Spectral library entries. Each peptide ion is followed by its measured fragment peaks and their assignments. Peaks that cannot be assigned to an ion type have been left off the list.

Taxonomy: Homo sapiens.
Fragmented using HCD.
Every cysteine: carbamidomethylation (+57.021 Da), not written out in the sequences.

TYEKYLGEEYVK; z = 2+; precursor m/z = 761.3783
mz=129.102 int=70 "y1-H2O"
mz=130.086 int=18 "y1-NH3"
mz=136.076 int=50 "immonium Y"
mz=143.118 int=2 "internal-LG-CO"
mz=147.113 int=28 "y1"
mz=159.077 int=2 "internal-GE-CO"
mz=171.113 int=2 "internal-LG"
mz=187.071 int=4 "internal-GE"
mz=228.170 int=3 "y2-H2O"
mz=237.123 int=100 "a2"
mz=240.134 int=36 "internal-EK-H2O"
mz=246.181 int=16 "y2"
mz=247.108 int=2 "b2-H2O"
mz=249.160 int=4 "internal-YL-CO"
mz=258.145 int=8 "internal-EK"
mz=265.118 int=38 "b2"
mz=277.154 int=2 "internal-YL"
mz=293.113 int=8 "internal-YE"
mz=300.156 int=2 "internal-LGE"
mz=316.114 int=8 "internal-GEE"
mz=376.150 int=2 "b3-H2O"
mz=394.161 int=8 "b3"
mz=403.199 int=4 "internal-YEK-H2O"
mz=409.245 int=11 "y3"
mz=421.209 int=5 "internal-YEK"
mz=422.156 int=2 "internal-EEY"
mz=429.198 int=4 "internal-LGEE"
mz=463.221 int=3 "internal-YLGE"
mz=479.178 int=5 "internal-GEEY"
mz=520.281 int=3 "y4-H2O"
mz=522.254 int=4 "b4"
mz=538.289 int=8 "y4"
mz=564.800 int=5 "y9(2+)"
mz=584.270 int=3 "internal-YEKY"
mz=620.315 int=2 "y10-H2O(2+)"
mz=629.324 int=2 "y10(2+)"
mz=667.315 int=9 "b5-H2O"
mz=685.319 int=10 "b5"
mz=702.347 int=4 "y11-NH3(2+)"
mz=724.351 int=27 "y6"
mz=752.368 int=2 "precursor-H2O(2+)"
mz=798.399 int=5 "b6"
mz=837.436 int=25 "y7"
mz=855.418 int=4 "b7"
mz=982.490 int=5 "y8-H2O"
mz=984.466 int=4 "b8"
mz=1000.498 int=30 "y8"
mz=1095.499 int=2 "b9-H2O"
mz=1113.507 int=7 "b9"
mz=1128.591 int=14 "y9"
mz=1257.637 int=12 "y10"
mz=1276.581 int=3 "b10"
Confidence in the match: firm, 99%

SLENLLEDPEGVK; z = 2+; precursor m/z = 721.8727
mz=102.055 int=5 "immonium E"
mz=129.102 int=7 "y1-H2O"
mz=130.086 int=6 "y1-NH3"
mz=147.113 int=12 "y1"
mz=157.097 int=2 "internal-GV"
mz=173.128 int=100 "a2"
mz=183.113 int=3 "b2-H2O"
mz=199.107 int=3 "internal-PE-CO"
mz=199.180 int=2 "internal-LL-CO"
mz=200.139 int=8 "internal-NL-CO"
mz=201.123 int=32 "b2"
mz=215.139 int=3 "internal-LE-CO"
mz=216.097 int=3 "internal-EN-CO"
mz=226.082 int=12 "internal-EN-H2O"
mz=227.102 int=6 "internal-PE"
mz=227.175 int=2 "internal-LL"
mz=228.134 int=6 "internal-NL"
mz=243.134 int=5 "internal-LE"
mz=244.093 int=16 "internal-EN"
mz=246.181 int=3 "y2"
mz=284.124 int=13 "internal-PEG"
mz=303.203 int=24 "y3"
mz=312.156 int=5 "b3-H2O"
mz=330.166 int=8 "b3"
mz=339.166 int=5 "internal-LEN-H2O"
mz=340.151 int=2 "internal-LED-H2O"
mz=341.219 int=3 "internal-NLL"
mz=357.177 int=10 "internal-LEN"
mz=358.161 int=4 "internal-LED"
mz=378.183 int=2 "y7-H2O(2+)"
mz=383.192 int=16 "internal-PEGV"
mz=399.151 int=3 "internal-DPEG"
mz=414.234 int=1 "y4-H2O"
mz=426.198 int=4 "b4-H2O"
mz=427.182 int=5 "b4-NH3"
mz=432.244 int=4 "y4"
mz=444.209 int=6 "b4"
mz=511.286 int=4 "y5-H2O"
mz=512.271 int=5 "y5-NH3"
mz=529.298 int=89 "y5"
mz=539.281 int=2 "b5-H2O"
mz=540.267 int=2 "b5-NH3"
mz=557.293 int=6 "b5"
mz=626.318 int=2 "y6-H2O"
mz=644.324 int=15 "y6"
mz=755.359 int=2 "y7-H2O"
mz=773.368 int=19 "y7"
mz=886.452 int=24 "y8"
mz=999.534 int=6 "y9"
mz=1113.578 int=4 "y10"
mz=1242.618 int=3 "y11"
Confidence in the match: firm, 99%

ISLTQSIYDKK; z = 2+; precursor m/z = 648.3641
mz=129.102 int=64 "y1-H2O"
mz=130.087 int=13 "y1-NH3"
mz=136.076 int=52 "immonium Y"
mz=147.113 int=46 "y1"
mz=173.128 int=96 "a2"
mz=183.113 int=35 "b2-H2O"
mz=187.144 int=8 "internal-LT-CO"
mz=197.130 int=6 "internal-LT-H2O"
mz=201.124 int=100 "b2"
mz=215.139 int=13 "internal-LT"
mz=216.098 int=9 "internal-QS"
mz=230.113 int=13 "internal-TQ"
mz=244.130 int=12 "internal-DK"
mz=275.208 int=46 "y2"
mz=296.197 int=34 "b3-H2O"
mz=302.169 int=6 "internal-SLT"
mz=311.173 int=11 "internal-QSI-H2O"
mz=329.185 int=9 "internal-QSI"
mz=491.768 int=17 "y8(2+)"
mz=548.309 int=18 "y9(2+)"
mz=553.301 int=37 "y4"
mz=591.822 int=32 "y10(2+)"
mz=666.383 int=10 "y5"
mz=753.414 int=43 "y6"
mz=881.477 int=17 "y7"
mz=982.522 int=93 "y8"
mz=1095.602 int=34 "y9"
mz=1182.639 int=41 "y10"
Confidence in the match: firm, 99%

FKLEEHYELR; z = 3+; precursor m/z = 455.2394
mz=102.055 int=6 "immonium E"
mz=110.072 int=61 "immonium H"
mz=112.087 int=4 "immonium R-NH3"
mz=120.081 int=100 "immonium F"
mz=136.076 int=29 "immonium Y"
mz=158.092 int=8 "y1-NH3"
mz=175.119 int=28 "y1"
mz=186.124 int=3 "b3-H2O(2+)"
mz=215.139 int=16 "internal-LE-CO"
mz=239.114 int=3 "internal-EH-CO"
mz=243.133 int=13 "internal-LE"
mz=249.098 int=8 "internal-EH-H2O"
mz=259.144 int=4 "b2-NH3"
mz=267.108 int=7 "internal-EH"
mz=271.176 int=5 "y2-NH3"
mz=273.134 int=3 "internal-HY-CO"
mz=276.171 int=3 "b2"
mz=288.203 int=38 "y2"
mz=293.114 int=3 "internal-YE"
mz=301.129 int=3 "internal-HY"
mz=359.187 int=20 "y5(2+)"
mz=378.140 int=5 "internal-EEH-H2O"
mz=396.152 int=3 "internal-EEH"
mz=399.233 int=3 "y3-H2O"
mz=412.161 int=4 "internal-EHY-H2O"
mz=414.703 int=12 "y6-H2O(2+)"
mz=417.246 int=19 "y3"
mz=430.174 int=3 "internal-EHY"
mz=479.225 int=14 "y7-H2O(2+)"
mz=488.231 int=5 "y7(2+)"
mz=509.238 int=4 "internal-LEEH"
mz=544.772 int=15 "y8(2+)"
mz=559.214 int=2 "internal-EEHY"
mz=563.285 int=4 "y4-NH3"
mz=580.309 int=52 "y4"
mz=600.308 int=3 "y9-NH3(2+)"
mz=608.820 int=5 "y9(2+)"
mz=717.366 int=23 "y5"
mz=828.401 int=3 "y6-H2O"
mz=846.409 int=22 "y6"
mz=957.444 int=3 "y7-H2O"
mz=958.434 int=2 "y7-NH3"
mz=975.455 int=16 "y7"
mz=1088.536 int=5 "y8"
Confidence in the match: firm, 99%